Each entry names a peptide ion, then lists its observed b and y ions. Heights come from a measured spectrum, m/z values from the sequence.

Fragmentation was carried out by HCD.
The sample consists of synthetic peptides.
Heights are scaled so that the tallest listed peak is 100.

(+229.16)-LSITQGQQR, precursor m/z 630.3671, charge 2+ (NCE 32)
175.119 60 y1
303.178 7 y2
343.254 67 b1
430.286 33 b2
488.258 10 y4
543.370 40 b3
616.316 12 y5
644.418 30 b4
717.364 34 y6
772.477 31 b5
829.498 22 b6
830.448 26 y7
917.480 100 y8
957.557 36 b7
1085.615 28 b8

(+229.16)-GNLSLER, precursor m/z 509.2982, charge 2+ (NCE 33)
175.119 100 y1
287.192 6 b1
304.162 4 y2
401.235 16 b2
417.246 2 y3
504.278 7 y4
514.319 26 b3
601.351 48 b4
617.362 5 y5
714.435 31 b5
731.405 3 y6
843.477 35 b6

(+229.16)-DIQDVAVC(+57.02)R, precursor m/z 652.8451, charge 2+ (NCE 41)
175.119 36 y1
335.150 10 y2
345.197 50 b1
434.218 5 y3
458.281 19 b2
505.255 10 y4
586.340 15 b3
604.324 68 y5
701.367 100 b4
719.350 8 y6
800.435 29 b5
847.409 9 y7
871.472 34 b6
960.493 33 y8
970.541 7 b7

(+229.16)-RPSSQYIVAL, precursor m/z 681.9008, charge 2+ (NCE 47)
132.102 24 y1
203.139 17 y2
386.271 28 b1
393.227 100 b5++
474.759 46 b6++
531.301 9 b7++
570.356 1 b3
657.388 12 b4
785.447 42 b5
948.510 24 b6
1061.594 3 b7

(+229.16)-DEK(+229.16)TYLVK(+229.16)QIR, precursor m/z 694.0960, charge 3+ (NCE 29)
175.119 100 y1
288.203 9 y2
345.197 60 b1
387.263 5 y4++
416.262 15 y3
436.798 6 y5++
466.776 12 b4++
474.240 17 b2
493.340 5 y6++
548.308 23 b5++
574.871 9 y7++
604.850 27 b6++
654.384 12 b7++
773.519 10 y4
804.024 17 y9++
833.013 11 b8++
868.545 33 y10++
872.588 7 y5
897.042 27 b9++
932.545 12 b4
953.584 61 b10++
985.672 8 y6
1148.735 6 y7
1249.783 6 y8

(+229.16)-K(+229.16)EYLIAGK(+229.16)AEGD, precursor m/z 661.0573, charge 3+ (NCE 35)
134.045 5 y1
294.218 9 b1++
358.739 41 b2++
438.735 5 y7++
440.271 61 b3++
496.813 100 b4++
553.355 66 b5++
588.873 30 b6++
617.384 16 b7++
748.404 5 y5
805.425 32 y6
876.462 64 y7
879.534 9 b3
989.547 18 y8
992.618 14 b4
1102.631 7 y9
1105.702 5 b5
1265.694 5 y10
1394.736 5 y11